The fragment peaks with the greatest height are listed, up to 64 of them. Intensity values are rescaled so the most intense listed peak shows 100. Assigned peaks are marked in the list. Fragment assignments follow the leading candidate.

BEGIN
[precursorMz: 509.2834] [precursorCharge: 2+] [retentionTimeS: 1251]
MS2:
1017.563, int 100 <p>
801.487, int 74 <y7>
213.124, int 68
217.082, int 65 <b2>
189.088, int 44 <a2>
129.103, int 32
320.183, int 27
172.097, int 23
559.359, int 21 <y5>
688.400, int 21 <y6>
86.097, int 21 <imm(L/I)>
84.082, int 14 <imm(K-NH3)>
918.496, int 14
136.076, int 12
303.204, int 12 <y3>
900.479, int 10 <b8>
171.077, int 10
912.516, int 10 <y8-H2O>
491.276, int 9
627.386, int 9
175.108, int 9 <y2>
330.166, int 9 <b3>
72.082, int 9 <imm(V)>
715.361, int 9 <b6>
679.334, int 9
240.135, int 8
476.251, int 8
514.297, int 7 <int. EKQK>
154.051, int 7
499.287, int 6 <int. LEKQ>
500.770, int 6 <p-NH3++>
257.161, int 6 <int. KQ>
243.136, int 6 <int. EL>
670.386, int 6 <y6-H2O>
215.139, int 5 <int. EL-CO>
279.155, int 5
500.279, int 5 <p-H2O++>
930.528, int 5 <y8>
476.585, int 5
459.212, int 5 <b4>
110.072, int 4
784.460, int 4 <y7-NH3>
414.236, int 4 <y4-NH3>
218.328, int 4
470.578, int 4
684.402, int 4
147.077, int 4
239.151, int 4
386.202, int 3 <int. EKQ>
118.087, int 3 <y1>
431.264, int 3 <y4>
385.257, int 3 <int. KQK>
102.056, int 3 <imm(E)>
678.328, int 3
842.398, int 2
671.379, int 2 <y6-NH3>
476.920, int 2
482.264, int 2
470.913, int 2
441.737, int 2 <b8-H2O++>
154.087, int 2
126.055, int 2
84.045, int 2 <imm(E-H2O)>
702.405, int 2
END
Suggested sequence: SELEKQKGV (very strong)
Formula: C43H76N12O16; Cleavages seen: 8 of 8; Residues whose order the peaks leave open: none

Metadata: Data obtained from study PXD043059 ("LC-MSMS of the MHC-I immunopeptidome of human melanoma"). Origin (species): Homo sapiens. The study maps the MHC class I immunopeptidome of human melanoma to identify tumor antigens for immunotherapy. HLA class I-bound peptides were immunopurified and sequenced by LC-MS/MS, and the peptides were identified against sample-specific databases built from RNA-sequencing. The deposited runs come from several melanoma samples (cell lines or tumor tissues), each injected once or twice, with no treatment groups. Enzyme field: none; sample not digested. MS used: orbitrap.